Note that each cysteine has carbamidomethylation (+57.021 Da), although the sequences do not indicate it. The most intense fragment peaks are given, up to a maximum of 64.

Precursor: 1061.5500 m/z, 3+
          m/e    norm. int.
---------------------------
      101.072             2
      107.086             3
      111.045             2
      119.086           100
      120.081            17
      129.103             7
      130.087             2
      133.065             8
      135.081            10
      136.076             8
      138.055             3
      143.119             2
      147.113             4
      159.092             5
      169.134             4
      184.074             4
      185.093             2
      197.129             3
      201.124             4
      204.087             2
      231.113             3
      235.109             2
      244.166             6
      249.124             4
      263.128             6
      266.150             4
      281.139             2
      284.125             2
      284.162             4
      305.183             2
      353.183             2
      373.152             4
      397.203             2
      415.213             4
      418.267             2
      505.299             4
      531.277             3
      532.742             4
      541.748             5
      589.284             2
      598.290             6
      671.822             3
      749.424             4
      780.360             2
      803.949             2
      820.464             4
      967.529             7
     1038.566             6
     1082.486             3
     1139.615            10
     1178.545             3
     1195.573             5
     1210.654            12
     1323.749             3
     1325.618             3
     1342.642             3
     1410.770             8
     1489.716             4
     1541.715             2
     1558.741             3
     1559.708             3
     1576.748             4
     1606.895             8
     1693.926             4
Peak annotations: 101.07 is a1, 120.08 is immonium F, 129.10 is y1-H2O, 130.09 is y1-NH3, 147.11 is y1, 169.13 is PV-CO internal, 185.09 is SP internal, 197.13 is PV internal, 201.12 is y4-NH3++, 235.11 is FS internal, 266.15 is SPV-H2O internal, 284.16 is SPV internal, 305.18 is y3, 418.27 is y4, 505.30 is y5, 532.74 is b10-H2O++, 541.75 is b10++, 589.28 is b11-H2O++, 598.29 is b11++, 671.82 is b12++, 749.42 is y7, 780.36 is b7, 803.95 is y16++, 820.46 is y8, 967.53 is y9, 1038.57 is y10, 1082.49 is b10, 1139.62 is y11, 1178.55 is b11-NH3, 1195.57 is b11, 1210.65 is y12, 1323.75 is y13, 1325.62 is b12-NH3, 1342.64 is b12, 1410.77 is y14, 1489.72 is b13, 1558.74 is b14-H2O, 1559.71 is b14-NH3, 1576.75 is b14, 1606.90 is y16, 1693.93 is y17
Possible sequences:
- QLAHQSN[Deamidated]STNIFFSPVSIATAFAMLSLGTK (confidence 60%)
- QLAHQ[Deamidated]SNSTNIFFSPVSIATAFAMLSLGTK (confidence 30%)
- QLAHQSNSTN[Deamidated]IFFSPVSIATAFAMLSLGTK (confidence 5%)
Protein: Alpha-1-antitrypsin (SERPINA1, P01009)

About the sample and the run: Biological source: Homo sapiens. Sample conditions: material: blood plasma; clinical group: obesity; extract: undepleted plasma digest. Protease: trypsin. Fragmentation was carried out by HCD.